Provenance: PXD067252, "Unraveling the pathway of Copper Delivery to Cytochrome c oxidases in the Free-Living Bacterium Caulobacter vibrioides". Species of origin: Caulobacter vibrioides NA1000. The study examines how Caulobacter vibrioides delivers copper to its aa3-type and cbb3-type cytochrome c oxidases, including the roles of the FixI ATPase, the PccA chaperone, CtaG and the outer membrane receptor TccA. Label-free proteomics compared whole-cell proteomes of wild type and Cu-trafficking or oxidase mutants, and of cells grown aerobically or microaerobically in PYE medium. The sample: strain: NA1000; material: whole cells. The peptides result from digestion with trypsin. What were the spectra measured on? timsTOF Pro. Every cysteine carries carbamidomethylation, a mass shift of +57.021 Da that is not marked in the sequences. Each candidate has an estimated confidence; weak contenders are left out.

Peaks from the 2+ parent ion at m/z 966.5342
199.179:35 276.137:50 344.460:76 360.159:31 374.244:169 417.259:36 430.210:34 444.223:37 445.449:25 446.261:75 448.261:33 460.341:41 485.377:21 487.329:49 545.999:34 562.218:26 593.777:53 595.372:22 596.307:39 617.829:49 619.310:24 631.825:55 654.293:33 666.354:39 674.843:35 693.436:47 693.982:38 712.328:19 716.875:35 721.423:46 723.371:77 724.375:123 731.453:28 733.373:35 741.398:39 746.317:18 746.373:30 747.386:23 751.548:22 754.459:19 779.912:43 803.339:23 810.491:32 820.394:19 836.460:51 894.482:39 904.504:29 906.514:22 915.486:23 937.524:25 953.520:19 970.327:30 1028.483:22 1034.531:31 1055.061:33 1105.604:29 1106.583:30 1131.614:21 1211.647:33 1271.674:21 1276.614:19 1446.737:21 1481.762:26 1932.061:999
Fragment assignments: 446.261 = y(4); 1211.647 = y(11); 674.843 = y(12) 2+; 723.371 = y(13) 2+; 779.912 = y(14) 2+; 374.244 = b(3); 487.329 = b(4); 836.460 = b(7); 937.524 = b(8); 906.514 = y(8)-H2O; 199.179 = a(2); 1932.061 = prec
First choice: LLFLPHDTADHIIEGLK
Probability: 0.90
Mods: none
Mass error: +1.1 ppm
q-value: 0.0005
Source protein: Bifunctional protein PutA (putA, A0A0H3C5Q1)
Position in protein: 828-844
Taxon: Caulobacter vibrioides
Precursor neutral mass: 1931.054 Da
Stretches of unproven order: L1-F3, A9-I13, E14-K17